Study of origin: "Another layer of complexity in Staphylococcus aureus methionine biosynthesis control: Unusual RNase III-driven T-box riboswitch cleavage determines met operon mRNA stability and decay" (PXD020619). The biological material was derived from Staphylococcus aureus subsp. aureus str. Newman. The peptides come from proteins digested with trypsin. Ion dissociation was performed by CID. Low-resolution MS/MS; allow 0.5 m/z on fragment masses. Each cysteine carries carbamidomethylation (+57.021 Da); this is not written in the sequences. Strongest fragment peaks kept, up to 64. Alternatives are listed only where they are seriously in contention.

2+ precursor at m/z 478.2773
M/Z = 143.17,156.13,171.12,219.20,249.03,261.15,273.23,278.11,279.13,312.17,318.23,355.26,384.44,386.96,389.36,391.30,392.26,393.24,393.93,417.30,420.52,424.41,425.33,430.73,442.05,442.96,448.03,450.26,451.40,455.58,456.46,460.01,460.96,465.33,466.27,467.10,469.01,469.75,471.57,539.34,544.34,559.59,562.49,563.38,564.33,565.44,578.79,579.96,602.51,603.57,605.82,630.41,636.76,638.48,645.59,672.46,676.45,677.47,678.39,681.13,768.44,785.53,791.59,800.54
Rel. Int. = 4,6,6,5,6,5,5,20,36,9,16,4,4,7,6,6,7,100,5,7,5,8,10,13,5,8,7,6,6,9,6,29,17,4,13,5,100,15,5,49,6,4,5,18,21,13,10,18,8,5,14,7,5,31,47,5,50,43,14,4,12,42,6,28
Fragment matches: 156.13 (y1 +H), 312.17 (y2 +R), 425.33 (y3 +I), 539.34 (y4 +N), 638.48 (y5 +V), 785.53 (y6 +F), 393.24 (y6^2), 442.96 (y7^2 +V), 171.12 (b2 +AV), 318.23 (b3 +F), 417.30 (b4 +V), 800.54 (b7 +NIR), 768.44 (y6-NH3), 143.17 (a2), 389.36 (a4), 469.01 (precursor-H2O^2)
Top hit: AVFVNIRH, probability 99%
Precursor error: +0.1 ppm
Bonds covered: 7 of 7
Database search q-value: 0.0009
Protein match: Uncharacterized protein (NWMN_0947, A0A0H3K7Y9)
Location: 383-390
Precursor neutral mass: 954.540 Da